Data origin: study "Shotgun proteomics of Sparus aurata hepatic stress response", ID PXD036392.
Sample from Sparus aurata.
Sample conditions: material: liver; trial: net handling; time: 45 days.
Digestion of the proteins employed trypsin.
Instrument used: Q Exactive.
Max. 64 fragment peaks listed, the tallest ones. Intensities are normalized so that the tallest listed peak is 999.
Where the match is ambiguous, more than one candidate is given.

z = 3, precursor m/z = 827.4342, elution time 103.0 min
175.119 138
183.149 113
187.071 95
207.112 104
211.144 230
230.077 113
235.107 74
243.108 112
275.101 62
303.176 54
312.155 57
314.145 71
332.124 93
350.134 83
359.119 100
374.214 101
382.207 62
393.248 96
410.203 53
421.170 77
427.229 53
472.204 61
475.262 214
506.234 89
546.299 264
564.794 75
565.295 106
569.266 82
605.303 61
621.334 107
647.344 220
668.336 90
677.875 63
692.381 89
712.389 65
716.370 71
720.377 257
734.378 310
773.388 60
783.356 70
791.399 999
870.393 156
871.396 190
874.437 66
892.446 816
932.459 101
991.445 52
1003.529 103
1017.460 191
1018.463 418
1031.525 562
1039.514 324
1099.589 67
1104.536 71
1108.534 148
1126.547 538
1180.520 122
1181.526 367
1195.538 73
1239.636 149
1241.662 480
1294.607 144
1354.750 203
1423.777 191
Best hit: AGNALVGHPDVPLISFTGSTATAQR
Conf.: near certain
Runners-up: none
Calculated monoisotopic mass: 2479.2819 Da; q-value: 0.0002; Source protein: 2-aminomuconic semialdehyde dehydrogenase (ALDH8A1, A0A671W9X5); Location: 215-239; Neutral mass: 2479.281 Da
Fragment ions: y1 at 175.12 | int PL-CO at 183.15 | int SF-CO at 207.11 | int PL at 211.14 | int SF at 235.11 | b3 at 243.11 | y2 at 303.18 | int PDV at 312.16 | b4 at 314.15 | y3 at 374.21 | b5-NH3 at 410.20 | b5 at 427.23 | y4 at 475.26 | y5 at 546.30 | b12^2 at 564.79 | b12^2 iso1 at 565.30 | b13^2 at 621.33 | y6 at 647.34 | b14^2 at 677.88 | a8 at 692.38 | b15-H2O^2 at 712.39 | y7-H2O at 716.37 | b8 at 720.38 | y7 at 734.38 | y8-H2O at 773.39 | y8 at 791.40 | y9-H2O at 874.44 | y9 at 892.45 | b10 at 932.46 | b21^2 at 1003.53 | b11 at 1031.53 | y10 at 1039.51 | y11-H2O at 1108.53 | y11 at 1126.55 | y12 at 1239.64 | b13 at 1241.66 | b14 at 1354.75 | b15-H2O at 1423.78
Likely interfering peptide: DGGELYFSDVYSSGR, charge 2, m/z 826.36; its peaks: b3 at 230.08 | b4 at 359.12 | b5 at 472.20 | y5 at 569.27 | y6 at 668.34 | y7 at 783.36 | y8 at 870.39 | y9 at 1017.46 | y10 at 1180.52